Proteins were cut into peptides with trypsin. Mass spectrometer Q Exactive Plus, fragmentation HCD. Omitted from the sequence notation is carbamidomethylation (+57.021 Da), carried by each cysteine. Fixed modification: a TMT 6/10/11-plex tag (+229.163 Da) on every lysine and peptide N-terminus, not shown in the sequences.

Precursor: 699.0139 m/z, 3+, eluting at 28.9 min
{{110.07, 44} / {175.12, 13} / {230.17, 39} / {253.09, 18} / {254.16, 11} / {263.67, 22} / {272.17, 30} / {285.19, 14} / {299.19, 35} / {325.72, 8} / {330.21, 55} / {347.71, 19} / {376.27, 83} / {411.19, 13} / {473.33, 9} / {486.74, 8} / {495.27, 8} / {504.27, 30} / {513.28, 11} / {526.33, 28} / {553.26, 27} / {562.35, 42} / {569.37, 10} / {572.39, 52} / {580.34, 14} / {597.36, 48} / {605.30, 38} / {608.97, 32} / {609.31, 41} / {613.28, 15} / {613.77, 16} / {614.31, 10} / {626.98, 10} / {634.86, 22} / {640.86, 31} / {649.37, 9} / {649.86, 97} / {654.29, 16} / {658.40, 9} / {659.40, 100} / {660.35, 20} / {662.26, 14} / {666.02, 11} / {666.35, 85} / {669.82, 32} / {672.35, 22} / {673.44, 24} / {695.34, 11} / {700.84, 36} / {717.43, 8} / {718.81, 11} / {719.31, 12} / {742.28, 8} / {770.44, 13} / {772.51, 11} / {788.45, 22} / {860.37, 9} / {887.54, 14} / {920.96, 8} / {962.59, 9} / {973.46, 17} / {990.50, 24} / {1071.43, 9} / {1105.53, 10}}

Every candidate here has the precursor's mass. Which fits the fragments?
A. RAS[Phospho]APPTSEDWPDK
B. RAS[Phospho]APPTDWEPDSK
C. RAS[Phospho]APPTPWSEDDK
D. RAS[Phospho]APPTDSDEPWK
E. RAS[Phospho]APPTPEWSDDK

Answer: D

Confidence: firm
Peak identities:
ion	m/z
y1 +K	376.27
y2 +W	562.35
y3 +P	659.40
y3²⁺	330.21
y4 +E	788.45
y10²⁺	700.84
b4	695.34
b8	1105.53
b8²⁺	553.26
b10²⁺ +SD	654.29
b11²⁺ +E	718.81
b13²⁺ +PW	860.37
y4-H2O	770.44
b3-H3PO4	526.33
b3-H3PO4²⁺	263.67
b4-H3PO4	597.36
b4-H3PO4²⁺	299.19
b5-H3PO4²⁺	347.71
b7-NH3	973.46
b7-H2O²⁺	486.74
b8-H3PO4²⁺	504.27
b10-H3PO4²⁺	605.30
b11-H3PO4²⁺	669.82
prec-H3PO4³⁺	666.35
PPTD internal	411.19
cleaved tag	230.17
b11²⁺+i	719.31